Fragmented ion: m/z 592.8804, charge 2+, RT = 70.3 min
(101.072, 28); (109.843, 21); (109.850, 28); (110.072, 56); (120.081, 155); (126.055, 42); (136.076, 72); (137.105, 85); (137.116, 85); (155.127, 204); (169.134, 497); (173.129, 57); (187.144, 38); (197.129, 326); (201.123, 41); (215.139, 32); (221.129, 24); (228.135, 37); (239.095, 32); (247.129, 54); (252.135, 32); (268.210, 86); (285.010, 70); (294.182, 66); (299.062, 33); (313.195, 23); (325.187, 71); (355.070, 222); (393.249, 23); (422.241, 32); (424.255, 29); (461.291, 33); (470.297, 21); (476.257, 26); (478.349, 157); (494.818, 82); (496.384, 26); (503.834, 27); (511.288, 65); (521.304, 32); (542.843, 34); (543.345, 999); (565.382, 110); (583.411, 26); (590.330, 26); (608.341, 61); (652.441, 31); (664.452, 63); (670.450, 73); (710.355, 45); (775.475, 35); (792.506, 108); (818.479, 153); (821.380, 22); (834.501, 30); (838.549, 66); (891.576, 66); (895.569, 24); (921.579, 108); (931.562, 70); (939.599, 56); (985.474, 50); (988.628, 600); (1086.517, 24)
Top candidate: VPPVQVSPLIK[Label:13C(6)15N(2)] (very strong)
Modifications: a heavy SILAC label on K11
Molecular formula: C50[13C]6H97N11[15N]2O14
Mass error: +3.6 ppm
Intensity explained: 65%
Bonds covered: 9 of 10
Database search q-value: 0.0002
Protein: ATP synthase F(0) complex subunit e, mitochondrial (ATP5ME, P56385)
Labelled peaks: y1 at 155.127; y2 at 268.210; y4 at 478.349; y5 at 565.382; y6 at 664.452; y7 at 792.506; y8 at 891.576; y9 at 988.628; y9++ at 494.818; y10++ at 543.345; b2 at 197.129; b3 at 294.182; b4 at 393.249; b5 at 521.304; y1-H2O at 137.116; y7-NH3 at 775.475; a2 at 169.134; int VQ at 228.135; int PVQ at 325.187; int PPVQ at 422.241; int PVQV at 424.255; int PVQVS at 511.288; int PPVQVS at 608.341; imm Q at 101.072

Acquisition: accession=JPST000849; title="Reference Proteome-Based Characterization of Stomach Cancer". Source species: Homo sapiens. Digestion of the proteins employed trypsin. Fragmentation by HCD; spectra measured on Q Exactive.